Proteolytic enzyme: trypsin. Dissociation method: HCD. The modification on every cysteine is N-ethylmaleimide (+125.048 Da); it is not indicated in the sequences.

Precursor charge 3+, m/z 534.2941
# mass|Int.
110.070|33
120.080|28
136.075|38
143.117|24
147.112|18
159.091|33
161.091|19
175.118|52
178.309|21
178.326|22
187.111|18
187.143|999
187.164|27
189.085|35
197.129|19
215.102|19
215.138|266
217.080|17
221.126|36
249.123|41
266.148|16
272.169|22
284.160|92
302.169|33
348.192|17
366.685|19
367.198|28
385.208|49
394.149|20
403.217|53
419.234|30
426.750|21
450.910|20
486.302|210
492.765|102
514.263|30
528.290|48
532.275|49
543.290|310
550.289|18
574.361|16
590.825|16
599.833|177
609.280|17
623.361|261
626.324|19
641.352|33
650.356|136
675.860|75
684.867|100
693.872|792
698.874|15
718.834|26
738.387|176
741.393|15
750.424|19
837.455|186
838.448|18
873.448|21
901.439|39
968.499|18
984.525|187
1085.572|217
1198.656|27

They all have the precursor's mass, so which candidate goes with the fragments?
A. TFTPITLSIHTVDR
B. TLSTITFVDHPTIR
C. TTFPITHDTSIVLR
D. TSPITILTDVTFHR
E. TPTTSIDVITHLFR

B, sequence TLSTITFVDHPTIR.

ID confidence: high
Identified fragments: 110.070 [imm H]; 120.080 [imm F]; 161.091 [ST-CO internal]; 175.118 [y1]; 187.143 [a2]; 189.085 [ST internal]; 197.129 [b2-H2O]; 215.102 [VD internal]; 215.138 [b2]; 221.126 [TF-CO internal]; 249.123 [TF internal]; 284.160 [b3-H2O]; 302.169 [b3]; 348.192 [TFV internal]; 385.208 [b4-H2O]; 403.217 [b4]; 419.234 [y7 2+]; 486.302 [y4]; 492.765 [y8 2+]; 528.290 [prec-H2O 3+]; 543.290 [y9 2+]; 590.825 [y10-H2O 2+]; 599.833 [y10 2+]; 623.361 [y5]; 641.352 [y11-H2O 2+]; 650.356 [y11 2+]; 684.867 [y12-H2O 2+]; 693.872 [y12 2+]; 738.387 [y6]; 837.455 [y7]; 984.525 [y8]; 1085.572 [y9]; 1198.656 [y10]